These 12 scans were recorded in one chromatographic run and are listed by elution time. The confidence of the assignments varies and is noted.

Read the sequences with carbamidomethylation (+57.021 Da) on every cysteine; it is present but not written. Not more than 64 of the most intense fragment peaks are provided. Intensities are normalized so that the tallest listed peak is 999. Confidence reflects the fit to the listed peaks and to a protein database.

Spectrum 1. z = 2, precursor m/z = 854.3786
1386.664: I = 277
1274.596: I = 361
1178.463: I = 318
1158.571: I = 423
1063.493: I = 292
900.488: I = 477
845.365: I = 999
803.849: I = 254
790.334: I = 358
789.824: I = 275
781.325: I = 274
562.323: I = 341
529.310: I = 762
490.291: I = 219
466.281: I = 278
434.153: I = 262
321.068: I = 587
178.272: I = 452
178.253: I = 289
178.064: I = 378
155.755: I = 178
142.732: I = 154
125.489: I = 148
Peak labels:
mz,ion
529.31,y4
900.49,y7
1158.57,y9
1386.66,y11
321.07,b2
434.15,b3
1178.46,b9
845.37,precursor-17(2+)
Best hit: CCLDEEKNEPERK isolated at M+1
How sure: good, 85%

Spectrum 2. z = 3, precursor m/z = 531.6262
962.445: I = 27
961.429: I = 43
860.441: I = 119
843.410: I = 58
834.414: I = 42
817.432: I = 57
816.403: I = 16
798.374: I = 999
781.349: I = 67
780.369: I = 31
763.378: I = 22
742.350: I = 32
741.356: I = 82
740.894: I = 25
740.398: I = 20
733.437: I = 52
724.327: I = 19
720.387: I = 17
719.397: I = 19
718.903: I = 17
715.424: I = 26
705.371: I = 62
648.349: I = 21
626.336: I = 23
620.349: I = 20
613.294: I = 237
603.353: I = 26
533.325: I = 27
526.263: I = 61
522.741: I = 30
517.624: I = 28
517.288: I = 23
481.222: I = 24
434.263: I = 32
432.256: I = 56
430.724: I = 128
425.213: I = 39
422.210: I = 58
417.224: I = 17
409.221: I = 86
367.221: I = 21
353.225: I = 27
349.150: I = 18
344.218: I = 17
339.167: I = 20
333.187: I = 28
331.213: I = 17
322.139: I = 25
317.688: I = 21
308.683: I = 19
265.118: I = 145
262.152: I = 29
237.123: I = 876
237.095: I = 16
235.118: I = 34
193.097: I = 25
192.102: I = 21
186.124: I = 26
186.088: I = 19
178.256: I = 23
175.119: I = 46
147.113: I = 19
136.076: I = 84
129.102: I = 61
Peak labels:
mz,ion
175.12,y1
333.19,y3
432.26,y4
603.35,y5
763.38,y6
860.44,y7
430.72,y7(2+)
740.40,y13(2+)
533.33,b5
317.69,b6(2+)
733.44,b7
367.22,b7(2+)
843.41,y7-17
422.21,y7-17(2+)
308.68,b6-18(2+)
715.42,b7-18
740.89,y13(2+) isotope
Best hit: IGKPHTVPCK[Carbamyl]VTGR
How sure: good, 90%

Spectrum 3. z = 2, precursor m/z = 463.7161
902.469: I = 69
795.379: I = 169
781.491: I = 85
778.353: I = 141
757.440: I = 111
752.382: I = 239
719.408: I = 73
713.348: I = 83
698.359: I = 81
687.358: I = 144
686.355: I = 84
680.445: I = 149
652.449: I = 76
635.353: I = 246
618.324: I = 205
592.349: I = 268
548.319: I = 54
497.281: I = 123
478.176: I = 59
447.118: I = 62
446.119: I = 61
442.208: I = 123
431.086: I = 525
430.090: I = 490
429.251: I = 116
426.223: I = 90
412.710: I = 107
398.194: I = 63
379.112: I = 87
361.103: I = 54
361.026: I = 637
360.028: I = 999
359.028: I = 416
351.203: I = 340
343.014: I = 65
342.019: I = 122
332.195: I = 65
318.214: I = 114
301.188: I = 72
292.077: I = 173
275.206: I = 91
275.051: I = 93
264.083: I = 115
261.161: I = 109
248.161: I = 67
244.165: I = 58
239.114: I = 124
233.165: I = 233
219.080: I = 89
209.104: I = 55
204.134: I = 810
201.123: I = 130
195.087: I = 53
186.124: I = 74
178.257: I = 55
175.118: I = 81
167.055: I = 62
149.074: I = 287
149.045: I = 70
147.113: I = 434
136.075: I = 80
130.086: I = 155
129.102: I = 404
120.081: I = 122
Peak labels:
mz,ion
147.11,y1
318.21,y2
548.32,y4
635.35,y5
795.38,y6
398.19,y6(2+)
292.08,b2
379.11,b3
129.10,y1-18
130.09,y1-17
301.19,y2-17
618.32,y5-17
778.35,y6-17
361.10,b3-18
264.08,a2
Best hit: MCSMVK[Carbamyl]K
How sure: good, 85%

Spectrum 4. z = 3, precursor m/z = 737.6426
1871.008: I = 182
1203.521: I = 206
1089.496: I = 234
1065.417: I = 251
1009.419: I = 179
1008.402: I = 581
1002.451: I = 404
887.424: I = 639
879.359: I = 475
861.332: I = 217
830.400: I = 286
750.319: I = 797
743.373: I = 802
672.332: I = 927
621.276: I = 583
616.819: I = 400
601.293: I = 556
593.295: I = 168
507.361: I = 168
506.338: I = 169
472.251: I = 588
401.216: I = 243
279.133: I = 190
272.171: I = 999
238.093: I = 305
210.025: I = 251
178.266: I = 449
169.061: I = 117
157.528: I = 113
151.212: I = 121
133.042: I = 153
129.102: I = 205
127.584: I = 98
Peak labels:
mz,ion
272.17,y2
401.22,y3
472.25,y4
601.29,y5
672.33,y6
743.37,y7
830.40,y8
887.42,y9
1002.45,y10
1089.50,y11
1203.52,y13
238.09,b2
621.28,b7
750.32,b8
879.36,b9
1008.40,b10
1065.42,b11
Best hit: [Carbamyl]-GHPSAGAEEEGGSDGSAAEAEPR
How sure: good, 90%

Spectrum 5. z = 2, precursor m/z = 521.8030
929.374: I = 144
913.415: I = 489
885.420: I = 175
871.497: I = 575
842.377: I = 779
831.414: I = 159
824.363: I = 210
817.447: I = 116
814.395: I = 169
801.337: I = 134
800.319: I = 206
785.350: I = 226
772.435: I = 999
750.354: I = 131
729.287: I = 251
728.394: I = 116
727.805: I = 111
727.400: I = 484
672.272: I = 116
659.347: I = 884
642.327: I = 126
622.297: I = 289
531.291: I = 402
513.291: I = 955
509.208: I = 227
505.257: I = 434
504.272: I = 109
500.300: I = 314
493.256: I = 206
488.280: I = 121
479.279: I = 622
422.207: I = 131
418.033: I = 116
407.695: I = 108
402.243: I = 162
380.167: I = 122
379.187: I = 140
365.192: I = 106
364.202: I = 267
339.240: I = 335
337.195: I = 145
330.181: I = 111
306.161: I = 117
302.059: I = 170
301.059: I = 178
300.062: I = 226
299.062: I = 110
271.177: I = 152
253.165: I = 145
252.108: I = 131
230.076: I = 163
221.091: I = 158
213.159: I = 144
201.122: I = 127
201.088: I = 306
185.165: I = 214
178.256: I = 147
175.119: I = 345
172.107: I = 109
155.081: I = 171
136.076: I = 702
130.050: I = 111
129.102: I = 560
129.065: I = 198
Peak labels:
mz,ion
175.12,y1
402.24,y3
531.29,y4
659.35,y5
330.18,y5(2+)
772.44,y6
871.50,y7
172.11,b1
271.18,b2
642.33,y5-17
253.17,b2-18
513.29,precursor-17(2+)
Best hit: [Carbamyl]-KVLQEVQR
How sure: fair, 65%
Also possible: K[Carbamyl]VLQEVQR (speculative, 20%)
The peaks do not settle the modification site.

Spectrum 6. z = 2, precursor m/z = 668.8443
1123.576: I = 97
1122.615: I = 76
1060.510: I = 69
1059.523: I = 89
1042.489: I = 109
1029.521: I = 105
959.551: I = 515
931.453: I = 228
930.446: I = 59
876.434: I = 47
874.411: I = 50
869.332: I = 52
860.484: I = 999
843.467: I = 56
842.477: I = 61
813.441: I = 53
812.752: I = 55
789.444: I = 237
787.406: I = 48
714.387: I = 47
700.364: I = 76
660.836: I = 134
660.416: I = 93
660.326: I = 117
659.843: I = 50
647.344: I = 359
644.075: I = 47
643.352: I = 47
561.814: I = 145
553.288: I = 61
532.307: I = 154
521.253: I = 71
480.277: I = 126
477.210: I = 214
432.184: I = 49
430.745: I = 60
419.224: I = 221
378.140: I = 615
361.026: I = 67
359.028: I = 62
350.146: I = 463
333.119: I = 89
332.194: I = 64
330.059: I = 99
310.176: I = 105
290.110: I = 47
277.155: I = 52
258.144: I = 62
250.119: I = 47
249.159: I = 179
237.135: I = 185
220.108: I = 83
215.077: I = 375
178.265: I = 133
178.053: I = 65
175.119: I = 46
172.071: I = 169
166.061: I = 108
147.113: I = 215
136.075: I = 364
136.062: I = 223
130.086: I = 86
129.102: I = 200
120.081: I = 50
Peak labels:
mz,ion
147.11,y1
332.19,y3
419.22,y4
532.31,y5
789.44,y7
860.48,y8
430.75,y8(2+)
959.55,y9
480.28,y9(2+)
1122.62,y10
561.81,y10(2+)
215.08,b2
378.14,b3
477.21,b4
129.10,y1-18
130.09,y1-17
258.14,y2-17
842.48,y8-18
843.47,y8-17
350.15,a3
659.84,precursor-18(2+)
660.33,precursor-17(2+)
136.08,imm(Y)
Best hit: [Carbamyl]-GNYVAEKISGQK
How sure: good, 85%

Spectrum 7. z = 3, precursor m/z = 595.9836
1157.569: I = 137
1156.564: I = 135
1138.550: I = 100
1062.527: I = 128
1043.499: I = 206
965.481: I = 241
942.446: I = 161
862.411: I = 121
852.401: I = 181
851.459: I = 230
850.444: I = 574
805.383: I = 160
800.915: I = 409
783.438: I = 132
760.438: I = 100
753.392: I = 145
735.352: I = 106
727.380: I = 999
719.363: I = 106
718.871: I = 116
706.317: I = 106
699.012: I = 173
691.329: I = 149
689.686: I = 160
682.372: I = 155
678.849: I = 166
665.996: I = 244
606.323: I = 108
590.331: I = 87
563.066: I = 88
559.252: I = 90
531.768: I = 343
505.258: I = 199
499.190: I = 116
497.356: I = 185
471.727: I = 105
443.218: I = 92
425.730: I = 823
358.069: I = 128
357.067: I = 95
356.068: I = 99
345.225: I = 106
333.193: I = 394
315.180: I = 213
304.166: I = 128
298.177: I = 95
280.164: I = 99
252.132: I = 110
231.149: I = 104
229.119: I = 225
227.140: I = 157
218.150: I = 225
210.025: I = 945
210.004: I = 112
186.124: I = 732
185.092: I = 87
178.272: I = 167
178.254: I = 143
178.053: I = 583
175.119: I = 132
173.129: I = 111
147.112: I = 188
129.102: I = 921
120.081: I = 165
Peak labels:
mz,ion
147.11,y1
218.15,y2
805.38,y7
942.45,y8
471.73,y8(2+)
1043.50,y9
1156.56,y10
678.85,y12(2+)
727.38,y13(2+)
800.92,y14(2+)
186.12,b2
333.19,b3
735.35,b13(2+)
129.10,y1-18
1138.55,y10-18
718.87,y13-17(2+)
315.18,b3-18
280.16,int. PSL-18
298.18,int. PSL
120.08,imm(F)
1157.57,y10 isotope
Best hit: GKFPSLLTHNENMVAK
How sure: firm, 99%

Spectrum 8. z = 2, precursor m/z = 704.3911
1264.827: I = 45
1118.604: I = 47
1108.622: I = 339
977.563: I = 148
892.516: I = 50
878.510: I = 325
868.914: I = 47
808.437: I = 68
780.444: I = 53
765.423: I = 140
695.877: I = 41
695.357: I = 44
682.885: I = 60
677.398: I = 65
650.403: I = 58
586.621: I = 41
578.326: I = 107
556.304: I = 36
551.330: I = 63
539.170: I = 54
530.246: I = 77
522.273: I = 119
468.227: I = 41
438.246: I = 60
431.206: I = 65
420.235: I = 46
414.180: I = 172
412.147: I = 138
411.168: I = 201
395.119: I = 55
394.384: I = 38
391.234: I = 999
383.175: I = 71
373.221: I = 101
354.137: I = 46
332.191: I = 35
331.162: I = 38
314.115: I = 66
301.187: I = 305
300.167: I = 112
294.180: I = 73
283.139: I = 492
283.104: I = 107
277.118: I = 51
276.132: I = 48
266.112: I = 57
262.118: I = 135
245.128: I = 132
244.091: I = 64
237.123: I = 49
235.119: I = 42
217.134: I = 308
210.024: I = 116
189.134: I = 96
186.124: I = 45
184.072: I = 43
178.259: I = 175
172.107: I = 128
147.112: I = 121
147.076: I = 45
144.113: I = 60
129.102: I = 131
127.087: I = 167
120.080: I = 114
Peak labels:
mz,ion
147.11,y1
301.19,y3
438.25,y4
551.33,y5
650.40,y6
765.42,y7
878.51,y8
977.56,y9
1108.62,y10
300.17,b2
431.21,b3
129.10,y1-18
186.12,y2-18
420.24,y4-18
283.14,b2-17
414.18,b3-17
144.11,a1
695.88,precursor-17(2+)
Best hit: K[Carbamyl]QMVIDVLHPGK
How sure: tentative, 50%
Also possible: [Carbamyl]-KQMVIDVLHPGK (tentative, 40%)
The peaks do not settle the modification site.

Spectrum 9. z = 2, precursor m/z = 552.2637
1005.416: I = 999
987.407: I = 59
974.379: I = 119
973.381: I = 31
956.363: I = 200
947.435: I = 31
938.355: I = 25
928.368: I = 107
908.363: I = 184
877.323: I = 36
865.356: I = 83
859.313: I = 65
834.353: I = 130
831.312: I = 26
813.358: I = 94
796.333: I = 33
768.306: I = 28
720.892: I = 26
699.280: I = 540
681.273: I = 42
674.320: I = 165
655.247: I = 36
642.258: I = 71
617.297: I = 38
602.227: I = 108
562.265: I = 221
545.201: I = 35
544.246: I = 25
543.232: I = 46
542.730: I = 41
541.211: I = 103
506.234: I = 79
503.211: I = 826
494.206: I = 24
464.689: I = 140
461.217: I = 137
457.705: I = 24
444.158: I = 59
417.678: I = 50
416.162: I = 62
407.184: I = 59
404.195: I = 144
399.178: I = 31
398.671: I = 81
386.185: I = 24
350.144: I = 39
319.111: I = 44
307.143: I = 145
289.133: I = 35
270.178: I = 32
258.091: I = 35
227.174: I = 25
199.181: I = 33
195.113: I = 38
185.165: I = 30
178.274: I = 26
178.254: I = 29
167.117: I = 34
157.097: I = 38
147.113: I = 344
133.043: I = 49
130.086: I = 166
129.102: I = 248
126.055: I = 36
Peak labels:
mz,ion
617.30,y7
674.32,y8
834.35,y9
417.68,y9(2+)
947.44,y10
157.10,b1
270.18,b2
544.25,b5
129.10,a1
133.04,imm(C(cam))
Best hit: [Carbamyl]-LLCGGGAAADR
How sure: tentative, 40%

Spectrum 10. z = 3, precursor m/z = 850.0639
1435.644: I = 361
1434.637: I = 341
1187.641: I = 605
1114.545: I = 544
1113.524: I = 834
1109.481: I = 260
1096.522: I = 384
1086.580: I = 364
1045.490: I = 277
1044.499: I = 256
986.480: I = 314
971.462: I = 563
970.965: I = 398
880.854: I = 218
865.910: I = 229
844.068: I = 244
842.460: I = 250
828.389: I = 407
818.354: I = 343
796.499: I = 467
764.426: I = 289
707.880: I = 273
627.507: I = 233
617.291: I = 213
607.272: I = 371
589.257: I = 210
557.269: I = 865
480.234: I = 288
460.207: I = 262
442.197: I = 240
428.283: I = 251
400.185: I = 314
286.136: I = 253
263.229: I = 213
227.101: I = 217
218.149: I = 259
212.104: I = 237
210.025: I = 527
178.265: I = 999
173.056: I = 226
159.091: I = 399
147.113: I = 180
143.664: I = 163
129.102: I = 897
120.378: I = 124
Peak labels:
mz,ion
147.11,y1
480.23,y8(2+)
1113.52,y10
557.27,y10(2+)
970.97,y17(2+)
1044.50,y18(2+)
460.21,b4
607.27,b5
818.35,b7
1434.64,b12
129.10,y1-18
1096.52,y10-17
442.20,b4-18
589.26,b5-18
844.07,precursor-17(3+)
617.29,int. PEKFD
971.46,y17(2+) isotope
1435.64,b12 isotope
Best hit: DSKEFPNPEKFDPGHFLDENGK isolated at M+1
How sure: good, 90%

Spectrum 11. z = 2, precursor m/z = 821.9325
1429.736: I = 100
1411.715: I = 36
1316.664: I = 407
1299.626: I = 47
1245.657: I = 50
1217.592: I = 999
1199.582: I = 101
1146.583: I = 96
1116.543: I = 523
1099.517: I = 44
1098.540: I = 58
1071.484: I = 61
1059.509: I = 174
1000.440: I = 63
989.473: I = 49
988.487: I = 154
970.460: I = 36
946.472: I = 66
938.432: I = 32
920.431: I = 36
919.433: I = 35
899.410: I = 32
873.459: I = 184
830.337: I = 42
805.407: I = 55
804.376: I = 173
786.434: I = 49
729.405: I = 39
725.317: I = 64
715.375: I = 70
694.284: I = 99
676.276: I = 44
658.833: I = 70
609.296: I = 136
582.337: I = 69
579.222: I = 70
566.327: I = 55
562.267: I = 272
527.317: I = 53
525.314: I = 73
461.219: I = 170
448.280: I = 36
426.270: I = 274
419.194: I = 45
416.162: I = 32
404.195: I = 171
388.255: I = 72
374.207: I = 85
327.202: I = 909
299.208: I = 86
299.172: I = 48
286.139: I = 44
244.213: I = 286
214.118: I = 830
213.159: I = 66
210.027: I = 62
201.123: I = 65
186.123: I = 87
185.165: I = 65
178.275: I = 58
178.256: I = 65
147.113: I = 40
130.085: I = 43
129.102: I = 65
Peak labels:
mz,ion
147.11,y1
388.26,y4
525.31,y5
582.34,y6
729.41,y7
786.43,y8
873.46,y9
988.49,y10
1059.51,y11
1116.54,y12
1217.59,y13
609.30,y13(2+)
1316.66,y14
658.83,y14(2+)
1429.74,y15
715.38,y15(2+)
214.12,b2
327.20,b3
426.27,b4
527.32,b5
129.10,y1-18
130.09,y1-17
201.12,y2-17
1098.54,y12-18
1099.52,y12-17
1199.58,y13-18
1299.63,y14-17
566.33,b6-18
186.12,a2
299.21,a3
185.17,int. VL-28
213.16,int. VL
Best hit: [Carbamyl]-AVLVTGADSGFGHGLAK
How sure: good, 85%

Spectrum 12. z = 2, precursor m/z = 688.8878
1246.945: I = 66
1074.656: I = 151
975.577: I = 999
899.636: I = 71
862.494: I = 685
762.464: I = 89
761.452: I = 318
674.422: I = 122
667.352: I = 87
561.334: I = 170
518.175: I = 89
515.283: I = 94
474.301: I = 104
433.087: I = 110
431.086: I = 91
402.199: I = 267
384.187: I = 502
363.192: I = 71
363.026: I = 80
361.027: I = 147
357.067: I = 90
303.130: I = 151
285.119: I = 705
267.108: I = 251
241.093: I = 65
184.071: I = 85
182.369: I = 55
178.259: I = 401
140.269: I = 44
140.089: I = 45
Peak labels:
mz,ion
474.30,y4
561.33,y5
674.42,y6
761.45,y7
862.49,y8
975.58,y9
1074.66,y10
303.13,b3
402.20,b4
515.28,b5
184.07,b2-18
285.12,b3-18
384.19,b4-18
Best hit: [Carbamyl]-GTTVITSLSSVLR
How sure: good, 85%

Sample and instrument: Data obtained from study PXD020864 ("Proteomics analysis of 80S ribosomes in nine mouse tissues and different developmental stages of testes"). The sample was prepared from Mus musculus. The protein sample was treated with trypsin for digestion. Note that the data were acquired on Orbitrap Fusion Lumos with HCD fragmentation.